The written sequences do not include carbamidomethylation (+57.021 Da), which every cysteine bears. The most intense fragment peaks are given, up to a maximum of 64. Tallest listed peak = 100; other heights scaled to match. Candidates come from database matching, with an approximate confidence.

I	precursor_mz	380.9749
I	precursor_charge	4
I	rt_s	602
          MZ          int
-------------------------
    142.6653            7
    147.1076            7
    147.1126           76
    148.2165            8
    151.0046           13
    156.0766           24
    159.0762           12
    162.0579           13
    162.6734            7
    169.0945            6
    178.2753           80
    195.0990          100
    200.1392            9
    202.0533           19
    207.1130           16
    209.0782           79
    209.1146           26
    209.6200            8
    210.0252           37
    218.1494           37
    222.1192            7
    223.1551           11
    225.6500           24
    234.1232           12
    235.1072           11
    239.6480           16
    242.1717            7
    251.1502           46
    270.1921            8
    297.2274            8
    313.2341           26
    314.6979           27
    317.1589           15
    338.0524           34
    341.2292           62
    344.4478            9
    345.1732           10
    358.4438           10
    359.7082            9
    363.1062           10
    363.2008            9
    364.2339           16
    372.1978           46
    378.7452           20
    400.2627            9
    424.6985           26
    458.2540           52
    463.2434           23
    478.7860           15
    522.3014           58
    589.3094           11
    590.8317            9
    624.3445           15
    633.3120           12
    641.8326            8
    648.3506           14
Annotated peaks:
147.1126: y1
341.2292: b3
522.3014: y9^2+
313.2341: a3
378.7452: y6^2+
239.6480: b4^2+
478.7860: y8^2+
400.2627: y3
590.8317: y10^2+
270.1921: b2
ID: RIAHSAETRVPRK (prob. 0.99)
Mods: none
Error: +0.6 ppm
Bonds covered: 7 of 12
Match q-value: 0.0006
Stretches of unproven order: R1-I2, A6-E7, T8-V10, P11-R12

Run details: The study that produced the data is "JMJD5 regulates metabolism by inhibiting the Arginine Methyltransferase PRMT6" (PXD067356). Organisms in this study: Homo sapiens and Mus musculus. Sample conditions: genotype: JMJD5 wild type. Enzyme used for proteolysis: trypsin. Spectra from Orbitrap Fusion Lumos, fragmentation method HCD.